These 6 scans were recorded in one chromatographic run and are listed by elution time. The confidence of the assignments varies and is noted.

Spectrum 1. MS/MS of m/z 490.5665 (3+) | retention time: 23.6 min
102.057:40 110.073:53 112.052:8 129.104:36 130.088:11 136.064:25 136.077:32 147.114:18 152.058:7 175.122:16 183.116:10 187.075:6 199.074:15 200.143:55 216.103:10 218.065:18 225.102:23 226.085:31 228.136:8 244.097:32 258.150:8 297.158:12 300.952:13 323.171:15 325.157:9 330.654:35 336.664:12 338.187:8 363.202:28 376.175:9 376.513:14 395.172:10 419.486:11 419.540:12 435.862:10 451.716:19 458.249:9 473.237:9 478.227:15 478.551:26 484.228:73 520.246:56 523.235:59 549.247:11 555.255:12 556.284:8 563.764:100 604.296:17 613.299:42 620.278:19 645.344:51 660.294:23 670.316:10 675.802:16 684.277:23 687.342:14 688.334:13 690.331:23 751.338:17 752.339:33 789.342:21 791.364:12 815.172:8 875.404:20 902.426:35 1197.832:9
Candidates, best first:
- ENVSHLEHC(+57.02)STR via the M+1 peak (confidence 99%)
Fragment matches: 175.122 is y1, 363.202 is y3, 523.235 is y4, 660.294 is y5, 330.654 is y5++, 789.342 is y6, 395.172 is y6++, 902.426 is y7, 451.716 is y7++, 520.246 is y8++, 563.764 is y9++, 376.175 is y9+++, 613.299 is y10++, 670.316 is y11++, 244.097 is b2, 555.255 is y9-NH3++, 604.296 is y10-H2O++, 226.085 is b2-H2O, 325.157 is b3-H2O, 549.247 is b5-H2O, 102.057 is a1, 216.103 is a2, 484.228 is prec-H2O+++, 225.102 is internal-SH, 338.187 is internal-SHL, 110.073 is immonium H, 376.513 is y9+++ isotope

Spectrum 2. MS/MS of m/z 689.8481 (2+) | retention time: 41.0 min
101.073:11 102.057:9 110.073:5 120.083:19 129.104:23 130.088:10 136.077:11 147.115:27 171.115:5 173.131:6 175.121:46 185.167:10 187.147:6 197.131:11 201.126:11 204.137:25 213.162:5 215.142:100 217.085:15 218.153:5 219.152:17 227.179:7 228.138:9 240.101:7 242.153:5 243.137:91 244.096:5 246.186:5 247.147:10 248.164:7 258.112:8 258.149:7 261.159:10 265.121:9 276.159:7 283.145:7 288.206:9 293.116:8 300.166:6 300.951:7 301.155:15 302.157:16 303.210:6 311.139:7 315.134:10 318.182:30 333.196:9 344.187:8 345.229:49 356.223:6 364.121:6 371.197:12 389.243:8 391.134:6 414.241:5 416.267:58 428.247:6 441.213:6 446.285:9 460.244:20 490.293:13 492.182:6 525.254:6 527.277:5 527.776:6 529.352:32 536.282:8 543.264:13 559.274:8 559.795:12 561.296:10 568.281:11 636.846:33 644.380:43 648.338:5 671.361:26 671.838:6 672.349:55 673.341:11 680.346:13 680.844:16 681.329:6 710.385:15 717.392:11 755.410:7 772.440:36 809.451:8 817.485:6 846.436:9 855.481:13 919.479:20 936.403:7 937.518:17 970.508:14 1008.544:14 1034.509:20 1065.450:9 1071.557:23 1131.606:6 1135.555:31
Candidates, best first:
- LETDM(+15.99)QDIAGLR via the M+1 peak (confidence 99%)
Fragment matches: 175.121 is y1, 288.206 is y2, 345.229 is y3, 416.267 is y4, 529.352 is y5, 644.380 is y6, 772.440 is y7, 919.479 is y8, 460.244 is y8++, 1034.509 is y9, 1135.555 is y10, 568.281 is y10++, 243.137 is b2, 344.187 is b3, 755.410 is y7-NH3, 855.481 is y8-CH4SO, 970.508 is y9-CH4SO, 1071.557 is y10-CH4SO, 536.282 is y10-CH4SO++, 559.274 is y10-H2O++, 215.142 is a2, 680.346 is prec-H2O++, 171.115 is internal-GL, 217.085 is internal-TD, 242.153 is internal-IAG, 244.096 is internal-QD, 364.121 is internal-TDM(+15.99), 391.134 is internal-DM(+15.99)Q, 492.182 is internal-TDM(+15.99)Q, 101.073 is immonium Q, 102.057 is immonium E, 680.844 is prec-H2O++ isotope

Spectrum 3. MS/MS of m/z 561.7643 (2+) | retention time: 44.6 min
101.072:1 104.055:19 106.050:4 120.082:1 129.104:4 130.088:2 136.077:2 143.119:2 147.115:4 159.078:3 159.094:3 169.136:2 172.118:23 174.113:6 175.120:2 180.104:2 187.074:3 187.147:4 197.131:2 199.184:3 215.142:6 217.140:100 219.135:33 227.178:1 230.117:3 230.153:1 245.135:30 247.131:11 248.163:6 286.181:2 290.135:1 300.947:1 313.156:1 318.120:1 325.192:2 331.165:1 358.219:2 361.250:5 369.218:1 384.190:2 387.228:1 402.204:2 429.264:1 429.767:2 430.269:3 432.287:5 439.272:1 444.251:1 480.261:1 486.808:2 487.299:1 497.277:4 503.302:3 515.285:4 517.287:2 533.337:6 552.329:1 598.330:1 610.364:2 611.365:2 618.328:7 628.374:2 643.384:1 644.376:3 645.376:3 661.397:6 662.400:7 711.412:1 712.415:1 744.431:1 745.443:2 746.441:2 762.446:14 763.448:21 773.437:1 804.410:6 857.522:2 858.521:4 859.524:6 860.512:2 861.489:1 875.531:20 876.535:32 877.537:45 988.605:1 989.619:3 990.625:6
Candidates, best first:
- DAMWDQVTR via the M+1 peak (confidence 75%)
- other (confidence 25%)
Fragment matches: 175.120 is y1, 503.302 is y4, 618.328 is y5, 804.410 is y6, 187.074 is b2, 318.120 is b3, 159.078 is a2, 101.072 is immonium Q, 104.055 is immonium M, 159.094 is immonium W

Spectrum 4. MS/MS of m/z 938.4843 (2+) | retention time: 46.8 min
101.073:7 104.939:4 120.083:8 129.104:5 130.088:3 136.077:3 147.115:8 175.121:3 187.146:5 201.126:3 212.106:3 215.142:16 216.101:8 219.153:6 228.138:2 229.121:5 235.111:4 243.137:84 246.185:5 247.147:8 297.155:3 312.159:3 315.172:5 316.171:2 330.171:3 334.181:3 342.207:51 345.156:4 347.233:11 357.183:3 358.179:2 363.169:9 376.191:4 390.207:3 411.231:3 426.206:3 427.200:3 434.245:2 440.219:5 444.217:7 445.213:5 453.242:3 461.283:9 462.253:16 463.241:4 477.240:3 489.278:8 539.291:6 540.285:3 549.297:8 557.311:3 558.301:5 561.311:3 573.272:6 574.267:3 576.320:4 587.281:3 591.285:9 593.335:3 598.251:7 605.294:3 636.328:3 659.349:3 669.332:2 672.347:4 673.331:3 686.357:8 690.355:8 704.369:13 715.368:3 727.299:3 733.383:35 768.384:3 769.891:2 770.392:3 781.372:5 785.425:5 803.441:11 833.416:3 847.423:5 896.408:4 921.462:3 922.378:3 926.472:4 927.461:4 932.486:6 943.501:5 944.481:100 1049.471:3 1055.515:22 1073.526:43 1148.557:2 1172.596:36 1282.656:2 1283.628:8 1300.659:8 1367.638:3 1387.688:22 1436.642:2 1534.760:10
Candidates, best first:
- IEVFSQVEPNPSSN(+0.98)TVK (confidence 95%)
Fragment matches: 147.115 is y1, 246.185 is y2, 347.233 is y3, 549.297 is y5, 636.328 is y6, 733.383 is y7, 847.423 is y8, 944.481 is y9, 1073.526 is y10, 1172.596 is y11, 1300.659 is y12, 1387.688 is y13, 1534.760 is y14, 243.137 is b2, 342.207 is b3, 489.278 is b4, 704.369 is b6, 803.441 is b7, 932.486 is b8, 129.104 is y1-H2O, 130.088 is y1-NH3, 715.368 is y7-H2O, 926.472 is y9-H2O, 927.461 is y9-NH3, 1055.515 is y10-H2O, 1282.656 is y12-H2O, 1283.628 is y12-NH3, 558.301 is b5-H2O, 686.357 is b6-H2O, 785.425 is b7-H2O, 215.142 is a2, 461.283 is a4, 201.126 is internal-TV, 212.106 is internal-PN, 216.101 is internal-SQ, 219.153 is internal-VF-CO, 228.138 is internal-QV, 229.121 is internal-EV, 235.111 is internal-FS, 247.147 is internal-VF, 315.172 is internal-SQV, 316.171 is internal-VFS-H2O, 334.181 is internal-VFS, 357.183 is internal-QVE, 358.179 is internal-EVF-H2O, 363.169 is internal-FSQ, 376.191 is internal-EVF, 440.219 is internal-VEPN, 444.217 is internal-SQVE, 598.251 is internal-PNPSSN(+0.98), 101.073 is immonium Q, 120.083 is immonium F

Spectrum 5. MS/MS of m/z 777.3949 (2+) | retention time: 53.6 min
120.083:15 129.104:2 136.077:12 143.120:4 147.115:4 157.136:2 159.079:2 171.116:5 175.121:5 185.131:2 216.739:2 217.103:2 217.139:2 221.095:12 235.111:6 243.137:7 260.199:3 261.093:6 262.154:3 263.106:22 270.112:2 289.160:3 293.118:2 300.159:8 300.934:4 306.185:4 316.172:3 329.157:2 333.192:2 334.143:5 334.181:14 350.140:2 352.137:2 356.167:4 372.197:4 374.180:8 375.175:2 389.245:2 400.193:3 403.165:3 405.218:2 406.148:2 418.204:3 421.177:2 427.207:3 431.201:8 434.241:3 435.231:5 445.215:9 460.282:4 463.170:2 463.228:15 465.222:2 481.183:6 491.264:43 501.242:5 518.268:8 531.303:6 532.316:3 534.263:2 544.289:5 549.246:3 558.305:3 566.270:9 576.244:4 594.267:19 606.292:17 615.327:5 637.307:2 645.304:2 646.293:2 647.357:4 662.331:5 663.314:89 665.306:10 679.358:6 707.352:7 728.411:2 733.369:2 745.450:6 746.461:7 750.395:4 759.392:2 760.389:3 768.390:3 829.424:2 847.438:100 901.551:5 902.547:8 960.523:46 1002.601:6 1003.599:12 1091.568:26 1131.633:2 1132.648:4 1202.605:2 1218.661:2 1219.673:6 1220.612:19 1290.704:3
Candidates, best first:
- YGIEMIAIGN(+0.98)GTASR (confidence 99%)
Fragment matches: 175.121 is y1, 262.154 is y2, 333.192 is y3, 434.241 is y4, 491.264 is y5, 606.292 is y6, 663.314 is y7, 847.438 is y9, 960.523 is y10, 1091.568 is y11, 1220.612 is y12, 221.095 is b2, 334.181 is b3, 463.228 is b4, 594.267 is b5, 707.352 is b6, 645.304 is y7-H2O, 646.293 is y7-NH3, 829.424 is y9-H2O, 1202.605 is y12-H2O, 316.172 is b3-H2O, 445.215 is b4-H2O, 306.185 is a3, 435.231 is a4, 566.270 is a5, 679.358 is a6, 768.390 is prec-H2O++, 143.120 is internal-GI-CO, 157.136 is internal-IA-CO, 159.079 is internal-GT, 171.116 is internal-GI, 185.131 is internal-IA, 243.137 is internal-IE, 261.093 is internal-EM, 300.159 is internal-GIE, 356.167 is internal-IEM-H2O, 374.180 is internal-IEM, 431.201 is internal-GIEM, 136.077 is immonium Y

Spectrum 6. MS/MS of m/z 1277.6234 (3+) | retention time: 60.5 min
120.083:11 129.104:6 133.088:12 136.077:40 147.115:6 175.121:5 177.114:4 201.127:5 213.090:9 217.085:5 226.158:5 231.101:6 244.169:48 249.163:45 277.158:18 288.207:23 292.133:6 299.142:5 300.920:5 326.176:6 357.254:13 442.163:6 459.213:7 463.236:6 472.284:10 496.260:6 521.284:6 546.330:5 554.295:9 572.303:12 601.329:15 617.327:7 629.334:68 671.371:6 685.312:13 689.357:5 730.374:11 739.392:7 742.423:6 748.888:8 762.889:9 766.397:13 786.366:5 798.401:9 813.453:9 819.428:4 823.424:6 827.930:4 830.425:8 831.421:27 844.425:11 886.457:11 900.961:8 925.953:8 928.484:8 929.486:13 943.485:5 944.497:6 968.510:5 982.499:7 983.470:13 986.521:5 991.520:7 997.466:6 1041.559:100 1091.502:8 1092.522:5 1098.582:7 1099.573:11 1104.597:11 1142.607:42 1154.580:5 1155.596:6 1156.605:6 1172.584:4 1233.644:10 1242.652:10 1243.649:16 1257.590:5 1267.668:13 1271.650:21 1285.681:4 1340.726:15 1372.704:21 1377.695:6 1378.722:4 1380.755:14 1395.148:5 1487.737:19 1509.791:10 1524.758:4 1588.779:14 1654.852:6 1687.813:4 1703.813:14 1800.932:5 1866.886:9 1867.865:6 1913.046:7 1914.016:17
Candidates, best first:
- LYPDIHFGVGPAIESGFYYDTDTETPITEEDLPK via the M+1 peak (confidence 99%)
Fragment matches: 147.115 is y1, 244.169 is y2, 357.254 is y3, 472.284 is y4, 601.329 is y5, 730.374 is y6, 831.421 is y7, 944.497 is y8, 1041.559 is y9, 521.284 is y9++, 1142.607 is y10, 1271.650 is y11, 1372.704 is y12, 1487.737 is y13, 1588.779 is y14, 1703.813 is y15, 1866.886 is y16, 277.158 is b2, 739.392 is b6, 886.457 is b7, 943.485 is b8, 1099.573 is b10, 1267.668 is b12, 1380.755 is b13, 1509.791 is b14, 1800.932 is b17, 900.961 is b17++, 982.499 is b18++, 1395.148 is b25++, 129.104 is y1-H2O, 226.158 is y2-H2O, 463.236 is b8-H2O++, 249.163 is a2, 213.090 is internal-PD, 217.085 is internal-ES, 231.101 is internal-TE, 292.133 is internal-SGF, 326.176 is internal-PDI, 685.312 is internal-PITEED, 120.083 is immonium F, 136.077 is immonium Y

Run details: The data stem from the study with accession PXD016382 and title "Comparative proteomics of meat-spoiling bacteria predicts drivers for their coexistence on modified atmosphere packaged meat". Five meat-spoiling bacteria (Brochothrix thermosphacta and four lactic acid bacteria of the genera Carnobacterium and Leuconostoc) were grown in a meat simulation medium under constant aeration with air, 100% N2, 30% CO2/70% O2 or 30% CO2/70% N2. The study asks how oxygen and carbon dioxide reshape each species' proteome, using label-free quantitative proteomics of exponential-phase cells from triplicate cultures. Enzyme: trypsin. Precursors were fragmented using HCD; instrument: Q Exactive HF-X.